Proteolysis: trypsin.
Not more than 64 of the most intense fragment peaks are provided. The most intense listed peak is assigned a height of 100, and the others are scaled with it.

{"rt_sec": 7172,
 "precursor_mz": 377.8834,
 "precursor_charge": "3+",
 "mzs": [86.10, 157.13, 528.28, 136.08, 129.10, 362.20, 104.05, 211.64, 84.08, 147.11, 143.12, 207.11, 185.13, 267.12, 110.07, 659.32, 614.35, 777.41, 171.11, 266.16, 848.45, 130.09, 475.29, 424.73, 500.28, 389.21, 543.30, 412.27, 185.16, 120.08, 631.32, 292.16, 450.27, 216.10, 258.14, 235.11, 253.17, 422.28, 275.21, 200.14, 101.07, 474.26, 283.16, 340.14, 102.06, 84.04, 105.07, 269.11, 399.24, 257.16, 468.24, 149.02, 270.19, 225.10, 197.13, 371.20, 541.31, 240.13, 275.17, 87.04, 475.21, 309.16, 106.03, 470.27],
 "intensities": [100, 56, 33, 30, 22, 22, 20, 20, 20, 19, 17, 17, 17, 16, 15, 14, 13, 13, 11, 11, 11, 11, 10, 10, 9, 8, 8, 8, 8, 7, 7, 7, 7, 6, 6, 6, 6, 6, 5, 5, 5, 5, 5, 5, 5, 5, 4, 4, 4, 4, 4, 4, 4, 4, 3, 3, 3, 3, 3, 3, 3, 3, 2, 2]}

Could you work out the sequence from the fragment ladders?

The precursor's neutral mass is 1130.628 Da, given m/z 377.8834 and charge 3+.

Start at 19.018 (water plus a proton) and follow the y series from the C-terminus:
y1 147.11: +128.09 = K
y2 275.21: +128.10 = K
y3 412.27: +137.06 = H
y4 543.30: +131.03 = M
y5 614.35: +71.05 = A
y6 777.41: +163.06 = Y
y7 848.45: +71.04 = A
Gap between the last y ion and the whole peptide (MH+): 283.19 = an unassigned stretch

Reading, N- to C-terminus: <gap 283.19>AYAMHKK (unresolved stretches are given as masses).

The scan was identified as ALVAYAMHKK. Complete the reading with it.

Gap 283.19 -> ALV (283.190)
Peptide mass: 1130.627 Da (calculated).

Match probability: 99%
Peaks accounted for:
147.11  y1
275.21  y2
412.27  y3
543.30  y4
614.35  y5
777.41  y6
389.21  y6 2+
848.45  y7
424.73  y7 2+
474.26  y8 2+
185.13  b2
129.10  y1-H2O
130.09  y1-NH3
500.28  b5-H2O
157.13  a2
143.12  internal VA-CO
171.11  internal VA
207.11  internal AY-CO
235.11  internal AY
266.16  internal HK
269.11  internal MH
340.14  internal AMH
468.24  internal AMHK
84.08  imm K-NH3
86.10  imm L/I
104.05  imm M
110.07  imm H
136.08  imm Y